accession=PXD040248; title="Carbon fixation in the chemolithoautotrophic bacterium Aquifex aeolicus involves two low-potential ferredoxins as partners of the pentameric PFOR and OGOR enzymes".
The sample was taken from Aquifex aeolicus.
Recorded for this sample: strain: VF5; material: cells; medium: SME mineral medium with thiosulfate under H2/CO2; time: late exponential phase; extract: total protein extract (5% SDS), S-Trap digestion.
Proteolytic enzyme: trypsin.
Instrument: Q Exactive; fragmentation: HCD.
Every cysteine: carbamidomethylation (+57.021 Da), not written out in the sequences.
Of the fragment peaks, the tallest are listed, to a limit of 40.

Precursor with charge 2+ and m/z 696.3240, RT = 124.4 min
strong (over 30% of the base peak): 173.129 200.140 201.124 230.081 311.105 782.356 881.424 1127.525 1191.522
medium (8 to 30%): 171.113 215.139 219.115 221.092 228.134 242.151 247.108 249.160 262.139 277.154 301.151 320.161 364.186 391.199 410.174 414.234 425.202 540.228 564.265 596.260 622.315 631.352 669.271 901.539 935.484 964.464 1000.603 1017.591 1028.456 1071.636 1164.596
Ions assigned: 173.129: a2, 201.124: b2, 249.160: internal IY-CO, 262.139: y2, 277.154: internal IY, 311.105: internal YM(ox), 364.186: b3, 410.174: internal YM(ox)V, 425.202: y3, 540.228: y4, 564.265: y9-CH4SO(2+), 596.260: y9(2+), 669.271: y5, 782.356: y6, 881.424: y7, 964.464: y8-CH4SO, 1028.456: y8, 1127.525: y9-CH4SO, 1191.522: y9
Proposed sequence: SIYM(ox)VLEDYDK
Chance of being right: 0.99
Other candidates: none
PTMs: oxidation on M4
Calculated monoisotopic mass: 1390.6326 Da
Precursor error: +0.6 ppm
Matched intensity: 65%
Protein: Lipopolysaccharide assembly protein A domain-containing protein (aq_1558, O67508)
Protein positions: 167-177
Precursor neutral mass: 1390.633 Da
Residues the ladder does not order: S1-I2, D10-K11